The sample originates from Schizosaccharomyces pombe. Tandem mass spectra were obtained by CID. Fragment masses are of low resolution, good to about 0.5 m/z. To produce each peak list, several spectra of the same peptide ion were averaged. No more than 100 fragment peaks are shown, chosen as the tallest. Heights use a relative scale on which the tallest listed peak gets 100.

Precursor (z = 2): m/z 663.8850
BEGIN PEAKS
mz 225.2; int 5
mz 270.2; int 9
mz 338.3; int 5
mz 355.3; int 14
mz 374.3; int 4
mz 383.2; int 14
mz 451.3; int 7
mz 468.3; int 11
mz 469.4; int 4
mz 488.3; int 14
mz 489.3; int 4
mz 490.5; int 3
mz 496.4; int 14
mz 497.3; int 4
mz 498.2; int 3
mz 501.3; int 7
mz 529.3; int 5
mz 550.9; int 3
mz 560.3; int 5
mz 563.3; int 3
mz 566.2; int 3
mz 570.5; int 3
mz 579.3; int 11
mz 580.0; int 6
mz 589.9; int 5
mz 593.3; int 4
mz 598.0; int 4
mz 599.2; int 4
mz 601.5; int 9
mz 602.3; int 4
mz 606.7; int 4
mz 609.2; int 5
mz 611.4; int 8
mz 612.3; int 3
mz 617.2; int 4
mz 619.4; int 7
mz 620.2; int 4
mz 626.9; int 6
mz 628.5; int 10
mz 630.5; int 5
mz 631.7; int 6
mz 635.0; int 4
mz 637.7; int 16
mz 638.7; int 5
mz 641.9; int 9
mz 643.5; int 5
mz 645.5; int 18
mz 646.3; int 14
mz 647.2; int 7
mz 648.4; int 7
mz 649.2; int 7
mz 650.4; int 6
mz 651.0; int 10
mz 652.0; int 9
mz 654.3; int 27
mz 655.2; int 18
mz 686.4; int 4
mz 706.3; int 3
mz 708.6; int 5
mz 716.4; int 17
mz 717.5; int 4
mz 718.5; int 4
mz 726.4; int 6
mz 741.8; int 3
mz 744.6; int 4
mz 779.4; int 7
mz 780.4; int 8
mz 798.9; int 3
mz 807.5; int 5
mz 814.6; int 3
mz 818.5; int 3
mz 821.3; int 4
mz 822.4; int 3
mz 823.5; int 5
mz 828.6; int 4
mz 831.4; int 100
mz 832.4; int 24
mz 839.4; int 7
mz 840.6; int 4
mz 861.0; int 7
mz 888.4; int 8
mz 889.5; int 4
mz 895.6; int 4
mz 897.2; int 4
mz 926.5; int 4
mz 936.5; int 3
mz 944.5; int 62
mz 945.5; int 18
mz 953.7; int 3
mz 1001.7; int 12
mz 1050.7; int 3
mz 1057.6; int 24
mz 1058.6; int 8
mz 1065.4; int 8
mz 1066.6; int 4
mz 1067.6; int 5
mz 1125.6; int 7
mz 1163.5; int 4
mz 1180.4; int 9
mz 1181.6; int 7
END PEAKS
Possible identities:
1. LGVLIDDINNIK [0.99]
Theoretical neutral mass: 1325.7555 Da | Order not fixed by the main ion series: L1-G2, I11-K12
Peak labels: 831.4 is y7+, 944.5 is y8+, 832.4 is y7+ 13C, 1057.6 is y9+, 945.5 is y8+ 13C, 716.4 is y6+, 383.2 is b4+, 496.4 is b5+, 488.3 is y4+, 355.3 is a4+, 579.3 is y10++, 468.3 is a5+, 270.2 is b3+, 601.5 is y5+, 1058.6 is y9+ 13C, 611.4 is b6+, 839.4 is b8+, 726.4 is b7+, 1067.6 is b10+, 840.6 is b8+ 13C, 497.3 is b5+ 13C, 489.3 is y4+ 13C, 374.3 is y3+, 926.5 is y8-H2O+, 593.3 is b6-H2O+, 717.5 is y6+ 13C, 936.5 is b9-NH3+, 612.3 is b6+ 13C